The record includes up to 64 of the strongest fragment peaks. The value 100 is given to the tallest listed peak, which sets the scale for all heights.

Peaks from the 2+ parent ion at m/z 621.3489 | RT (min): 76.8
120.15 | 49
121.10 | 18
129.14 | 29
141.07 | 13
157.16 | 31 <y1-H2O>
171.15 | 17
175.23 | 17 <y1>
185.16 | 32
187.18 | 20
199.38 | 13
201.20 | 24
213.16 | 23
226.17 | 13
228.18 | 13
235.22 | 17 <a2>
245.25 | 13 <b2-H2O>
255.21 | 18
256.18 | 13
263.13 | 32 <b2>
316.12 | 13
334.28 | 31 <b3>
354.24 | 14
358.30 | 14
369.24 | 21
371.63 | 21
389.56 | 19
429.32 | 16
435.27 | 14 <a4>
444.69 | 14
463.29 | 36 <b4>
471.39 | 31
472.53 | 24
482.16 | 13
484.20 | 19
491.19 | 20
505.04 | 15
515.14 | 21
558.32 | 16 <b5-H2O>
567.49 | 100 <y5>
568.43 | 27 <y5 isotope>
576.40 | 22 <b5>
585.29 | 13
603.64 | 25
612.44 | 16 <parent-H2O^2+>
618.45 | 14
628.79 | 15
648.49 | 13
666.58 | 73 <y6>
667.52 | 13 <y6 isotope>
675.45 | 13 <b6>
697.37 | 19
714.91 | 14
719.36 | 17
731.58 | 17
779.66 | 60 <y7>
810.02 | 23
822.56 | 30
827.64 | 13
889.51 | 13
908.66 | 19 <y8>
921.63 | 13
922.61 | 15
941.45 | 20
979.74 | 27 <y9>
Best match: FDAEIVPVPVR, probability 0.99
Modifications: none
Monoisotopic mass: 1240.6816 Da
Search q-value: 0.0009
From protein: acetyl-CoA C-acyltransferase (DR_2480, Q9RRK9)
Location: 185-195
Order not fixed by the main ion series: F1-D2, P7-V10

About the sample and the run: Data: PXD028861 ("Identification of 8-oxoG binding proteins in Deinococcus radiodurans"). In terms of species, the sample is from Deinococcus radiodurans R1 = ATCC 13939 = DSM 20539. Sample details: strain: R1 (ATCC 13939); material: whole-cell lysate; genotype: wild type; treatment: 8-oxoG-modified RNA bait; medium: TGY; time: harvested at OD600 0.8; extract: RNA affinity pull-down eluate. Peptides were produced with trypsin as the protease. Precursors were fragmented using HCD. Low-resolution MS/MS; allow 0.5 m/z on fragment masses.